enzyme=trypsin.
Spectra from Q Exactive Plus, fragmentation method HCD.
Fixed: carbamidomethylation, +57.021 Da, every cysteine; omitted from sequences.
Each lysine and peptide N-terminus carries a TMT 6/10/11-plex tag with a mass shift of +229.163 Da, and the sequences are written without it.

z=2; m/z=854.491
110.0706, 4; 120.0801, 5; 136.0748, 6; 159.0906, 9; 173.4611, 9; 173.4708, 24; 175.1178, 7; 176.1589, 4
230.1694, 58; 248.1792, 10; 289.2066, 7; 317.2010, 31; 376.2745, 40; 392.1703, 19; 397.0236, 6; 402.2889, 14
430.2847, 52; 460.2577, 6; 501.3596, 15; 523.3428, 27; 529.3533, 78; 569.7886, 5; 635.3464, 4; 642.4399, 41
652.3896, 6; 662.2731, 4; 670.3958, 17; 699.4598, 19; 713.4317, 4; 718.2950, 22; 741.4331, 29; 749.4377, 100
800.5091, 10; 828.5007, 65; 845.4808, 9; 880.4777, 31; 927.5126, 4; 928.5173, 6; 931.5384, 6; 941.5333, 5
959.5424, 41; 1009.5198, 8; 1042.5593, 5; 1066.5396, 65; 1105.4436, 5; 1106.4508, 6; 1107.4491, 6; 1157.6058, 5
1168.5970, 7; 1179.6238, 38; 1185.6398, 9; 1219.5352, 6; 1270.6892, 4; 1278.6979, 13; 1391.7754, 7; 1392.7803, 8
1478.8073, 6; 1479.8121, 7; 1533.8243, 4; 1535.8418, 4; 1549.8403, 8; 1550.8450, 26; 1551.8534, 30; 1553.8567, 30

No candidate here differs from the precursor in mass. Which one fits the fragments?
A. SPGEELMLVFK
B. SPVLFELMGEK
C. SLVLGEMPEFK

SLVLGEMPEFK, choice C.

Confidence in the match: secure, 99%
Peaks accounted for: 120.0801: imm F, 230.1694: tag ion, 289.2066: a1, 317.2010: b1, 376.2745: y1, 402.2889: a2, 430.2847: b2, 501.3596: a3, 523.3428: y2, 529.3533: b3, 642.4399: b4, 652.3896: y3, 699.4598: b5, 749.4377: y4, 800.5091: a6, 828.5007: b6, 845.4808: parent-H2O++, 880.4777: y5, 941.5333: b7-H2O, 959.5424: b7, 1009.5198: y6, 1066.5396: y7, 1179.6238: y8, 1185.6398: b9, 1278.6979: y9, 1391.7754: y10, 1392.7803: y10 isotope